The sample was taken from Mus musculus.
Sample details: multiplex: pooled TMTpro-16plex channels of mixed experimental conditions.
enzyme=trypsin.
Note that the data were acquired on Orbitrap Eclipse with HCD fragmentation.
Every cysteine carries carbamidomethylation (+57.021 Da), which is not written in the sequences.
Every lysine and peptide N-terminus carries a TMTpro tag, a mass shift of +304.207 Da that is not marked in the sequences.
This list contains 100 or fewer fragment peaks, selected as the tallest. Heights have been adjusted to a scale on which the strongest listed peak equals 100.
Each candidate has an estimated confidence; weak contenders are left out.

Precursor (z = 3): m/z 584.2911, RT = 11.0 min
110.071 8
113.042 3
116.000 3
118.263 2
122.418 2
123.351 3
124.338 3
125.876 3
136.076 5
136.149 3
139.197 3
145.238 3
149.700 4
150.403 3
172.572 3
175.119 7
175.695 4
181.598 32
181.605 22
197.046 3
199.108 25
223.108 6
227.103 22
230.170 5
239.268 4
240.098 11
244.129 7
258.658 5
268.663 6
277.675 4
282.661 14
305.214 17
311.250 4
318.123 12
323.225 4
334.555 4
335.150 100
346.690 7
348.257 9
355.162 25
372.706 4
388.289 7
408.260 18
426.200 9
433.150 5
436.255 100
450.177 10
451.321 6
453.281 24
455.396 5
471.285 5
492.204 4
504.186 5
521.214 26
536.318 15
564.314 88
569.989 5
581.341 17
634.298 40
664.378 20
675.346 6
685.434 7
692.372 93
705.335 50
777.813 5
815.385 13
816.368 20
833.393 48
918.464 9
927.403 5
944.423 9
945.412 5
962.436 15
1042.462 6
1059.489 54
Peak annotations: y1 at 175.12 | y2 at 335.15 | y3 at 450.18 | y4 at 521.21 | y5 at 634.30 | y6 at 705.34 | y7 at 833.39 | y8 at 962.44 | y9 at 1059.49 | b1 at 436.26 | b2 at 564.31 | b3 at 692.37 | b5 at 918.46 | y2-NH3 at 318.12 | y3-NH3 at 433.15 | y4-NH3 at 504.19 | y7-H2O at 815.39 | y7-NH3 at 816.37 | y8-H2O at 944.42 | y8-NH3 at 945.41 | y9-NH3 at 1042.46 | b3-NH3 at 675.35 | a1 at 408.26 | a2 at 536.32 | a3 at 664.38 | internal-PE-CO at 199.11 | internal-PE at 227.10 | internal-QPE at 355.16 | internal-PEQA at 426.20 | cleaved tag at 305.21
Assignment: MQQPEQALADCR
Chance of being right: 0.99
Modifications: only the fixed ones
Bonds covered: 11 of 11
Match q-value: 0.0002
Observed mass: 1749.851 Da